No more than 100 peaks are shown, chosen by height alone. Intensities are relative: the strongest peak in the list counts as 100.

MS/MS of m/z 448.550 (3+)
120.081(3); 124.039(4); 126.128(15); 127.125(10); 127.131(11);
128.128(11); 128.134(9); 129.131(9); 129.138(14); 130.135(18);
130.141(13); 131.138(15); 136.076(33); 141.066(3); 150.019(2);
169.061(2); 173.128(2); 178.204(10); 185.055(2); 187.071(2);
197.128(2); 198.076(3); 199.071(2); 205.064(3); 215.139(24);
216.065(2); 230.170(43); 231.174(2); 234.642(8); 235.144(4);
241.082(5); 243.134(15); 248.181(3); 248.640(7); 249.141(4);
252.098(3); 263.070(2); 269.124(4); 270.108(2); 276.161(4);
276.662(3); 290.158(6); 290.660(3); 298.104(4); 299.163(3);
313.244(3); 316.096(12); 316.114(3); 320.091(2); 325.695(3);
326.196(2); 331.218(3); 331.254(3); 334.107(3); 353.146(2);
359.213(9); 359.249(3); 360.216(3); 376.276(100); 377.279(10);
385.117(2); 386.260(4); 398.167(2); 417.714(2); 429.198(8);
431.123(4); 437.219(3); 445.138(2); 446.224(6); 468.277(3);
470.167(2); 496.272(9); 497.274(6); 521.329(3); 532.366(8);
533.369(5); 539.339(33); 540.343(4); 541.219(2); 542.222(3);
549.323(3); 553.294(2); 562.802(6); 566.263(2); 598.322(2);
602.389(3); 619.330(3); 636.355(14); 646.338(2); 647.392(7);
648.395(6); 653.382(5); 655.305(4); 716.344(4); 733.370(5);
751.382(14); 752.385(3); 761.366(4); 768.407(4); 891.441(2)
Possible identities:
1) LEEGM[+15.9949]DNYK[+229.1629] (0.99)
Intensity explained: 67%; Backbone bonds with an ion: 6 of 8; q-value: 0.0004; Neutral mass: 1342.628 Da; Order not fixed by the main ion series: L1-E2, E3-G4
Fragment annotation: 126.13: reporter ion | 127.13: reporter ion | 127.13: reporter ion | 128.13: reporter ion | 128.13: reporter ion | 129.13: reporter ion | 129.14: reporter ion | 130.14: reporter ion | 130.14: reporter ion | 131.14: reporter ion | 136.08: imm. Y | 169.06: EG-H2O internal | 187.07: EG internal | 205.06: GM[+15.9949] internal | 215.14: a2 | 230.17: whole tag | 231.17: whole tag M+1 | 243.13: b2 | 263.07: M[+15.9949]D internal | 298.10: EEG-H2O internal | 316.10: EGM[+15.9949]-H2O internal | 316.11: EEG internal | 320.09: GM[+15.9949]D internal | 334.11: EGM[+15.9949] internal | 359.25: y1-NH3 | 376.28: y1 | 377.28: y1 M+1 | 429.20: b4 | 521.33: y2-H2O | 539.34: y2 | 540.34: y2 M+1 | 636.36: y3-NH3 | 653.38: y3 | 751.38: y4-NH3 | 752.39: y4-NH3 M+1 | 768.41: y4

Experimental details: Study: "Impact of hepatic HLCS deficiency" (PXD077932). Origin (species): Mus musculus. Recorded for this sample: run type: fraction series; material: liver; genotype: Hlcs floxed; time: 24 h fasted; tmt mix: eGFP-injected control and iCre-injected Hlcs liver knockout; fraction: 18. Peptides were produced with trypsin as the protease. MS/MS on Orbitrap Fusion Lumos, fragmentation by HCD.